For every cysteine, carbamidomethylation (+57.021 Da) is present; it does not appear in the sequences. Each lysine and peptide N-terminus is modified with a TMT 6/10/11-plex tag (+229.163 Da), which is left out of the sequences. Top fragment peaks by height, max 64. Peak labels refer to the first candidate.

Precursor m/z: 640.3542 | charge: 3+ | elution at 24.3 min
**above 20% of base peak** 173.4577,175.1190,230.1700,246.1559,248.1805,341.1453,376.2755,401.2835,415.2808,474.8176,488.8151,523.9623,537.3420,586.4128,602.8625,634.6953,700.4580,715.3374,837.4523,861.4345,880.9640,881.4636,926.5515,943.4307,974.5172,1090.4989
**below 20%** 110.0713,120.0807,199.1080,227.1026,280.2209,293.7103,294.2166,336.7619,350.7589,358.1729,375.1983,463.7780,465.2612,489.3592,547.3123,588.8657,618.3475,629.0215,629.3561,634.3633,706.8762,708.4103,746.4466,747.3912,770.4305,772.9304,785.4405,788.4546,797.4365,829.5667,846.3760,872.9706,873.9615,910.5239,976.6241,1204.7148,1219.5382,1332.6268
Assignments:
120.08  immonium F
175.12  y1
230.17  intact tag
246.16  y2
294.22  b1++
341.15  internal PNE
350.76  b2++
358.17  y6++
375.20  y3
415.28  b3++
488.82  b4++
537.34  b5++
602.86  b6++
708.41  b8++
715.34  y6
772.93  b9++
837.45  b10++
846.38  y7
872.97  b11++
943.43  y8
976.62  b4
1090.50  y9
1204.71  b6
1219.54  y10
1332.63  y11
Match: KIEFPMPNEEAR
Est. probability: 99%
Modified residues: only the fixed ones; Chemical formula: C80[13C]8H141N19[15N]2O24S; Calculated mass: 1918.0388 Da; Mass error: +1.0 ppm; Share of listed intensity explained: 45%; Cleavages seen: 10 of 11; Taxon: Homo sapiens; Observed mass: 1918.041 Da

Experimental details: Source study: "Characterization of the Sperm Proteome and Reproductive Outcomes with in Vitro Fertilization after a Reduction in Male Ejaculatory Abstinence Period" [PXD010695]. The sample originates from Homo sapiens. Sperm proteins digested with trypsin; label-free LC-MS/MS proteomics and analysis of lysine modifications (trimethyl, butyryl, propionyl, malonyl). Sample details: material: sperm from semen; clinical group: normal. Proteolysis was carried out with trypsin. The fragmentation method was HCD, and the measurements were made on Orbitrap Fusion.